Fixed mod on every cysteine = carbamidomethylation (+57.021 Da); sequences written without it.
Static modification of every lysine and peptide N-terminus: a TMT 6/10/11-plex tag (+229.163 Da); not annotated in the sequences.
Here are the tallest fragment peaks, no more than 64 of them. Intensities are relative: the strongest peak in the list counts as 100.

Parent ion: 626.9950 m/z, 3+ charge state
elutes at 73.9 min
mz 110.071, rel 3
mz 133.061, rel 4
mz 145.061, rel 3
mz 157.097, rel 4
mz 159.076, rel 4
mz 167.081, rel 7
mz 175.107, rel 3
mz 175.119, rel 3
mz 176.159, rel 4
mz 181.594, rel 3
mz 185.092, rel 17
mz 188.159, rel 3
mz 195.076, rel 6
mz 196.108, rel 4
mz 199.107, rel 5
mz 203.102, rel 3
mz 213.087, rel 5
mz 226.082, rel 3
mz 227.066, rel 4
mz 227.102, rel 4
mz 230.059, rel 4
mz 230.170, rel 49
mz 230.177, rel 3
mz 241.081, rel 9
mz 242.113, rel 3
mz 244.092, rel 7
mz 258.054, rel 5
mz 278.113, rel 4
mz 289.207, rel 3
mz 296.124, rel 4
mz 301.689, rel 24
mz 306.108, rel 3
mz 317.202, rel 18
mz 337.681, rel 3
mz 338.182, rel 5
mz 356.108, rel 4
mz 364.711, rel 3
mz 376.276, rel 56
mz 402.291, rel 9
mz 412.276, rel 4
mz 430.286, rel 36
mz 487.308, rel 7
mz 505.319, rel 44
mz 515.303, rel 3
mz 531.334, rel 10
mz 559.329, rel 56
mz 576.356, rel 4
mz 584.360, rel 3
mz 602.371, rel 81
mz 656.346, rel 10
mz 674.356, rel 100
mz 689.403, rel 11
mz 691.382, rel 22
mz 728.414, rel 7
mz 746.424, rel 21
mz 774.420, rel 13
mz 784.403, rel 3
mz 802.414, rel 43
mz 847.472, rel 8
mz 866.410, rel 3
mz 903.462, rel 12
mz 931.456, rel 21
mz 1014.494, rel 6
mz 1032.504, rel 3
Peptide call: SLEDQETTGSPEK (confidence 99%)
Elemental formula: C73[13C]8H133N17[15N]2O31
Calculated mass: 1877.9624 Da
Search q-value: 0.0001
Measured neutral mass: 1877.963 Da
Fragment matches:
* 145.061 = internal GS
* 157.097 = internal SP-CO
* 159.076 = internal TG
* 167.081 = internal SP-H2O
* 175.107 = internal TT-CO
* 185.092 = internal SP
* 199.107 = internal PE-CO
* 203.102 = internal TT
* 227.102 = internal PE
* 230.170 = tag ion
* 242.113 = internal GSP
* 244.092 = internal DQ
* 289.207 = a1
* 301.689 = y3²⁺
* 317.202 = b1
* 364.711 = y5-H2O²⁺
* 376.276 = y1
* 402.291 = a2
* 412.276 = b2-H2O
* 430.286 = b2
* 487.308 = y2-H2O
* 505.319 = y2
* 531.334 = a3
* 559.329 = b3
* 584.360 = y3-H2O
* 602.371 = y3
* 656.346 = b4-H2O
* 674.356 = b4
* 689.403 = y4
* 728.414 = y5-H2O
* 746.424 = y5
* 774.420 = a5
* 784.403 = b5-H2O
* 802.414 = b5
* 847.472 = y6
* 903.462 = a6
* 931.456 = b6
* 1014.494 = b7-H2O
* 1032.504 = b7

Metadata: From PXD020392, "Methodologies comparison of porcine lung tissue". Biological source: Sus scrofa domesticus. The study compares lung proteomes of control pigs and pigs that breathed hydrogen sulfide, using this as a test case for MS2, SPS-MS3 and real-time-search MS3 acquisition of TMT-labelled peptides. All conditions are pooled in one TMT 11-plex, so each run holds a mix of control and H2S samples and differs only in acquisition method. Sample details: material: lung tissue; tmt mix: control and hydrogen sulfide inhalation lung samples; fraction: fraction 4. Cleavage enzyme: trypsin. Precursors were fragmented using HCD; instrument: Orbitrap Fusion Lumos.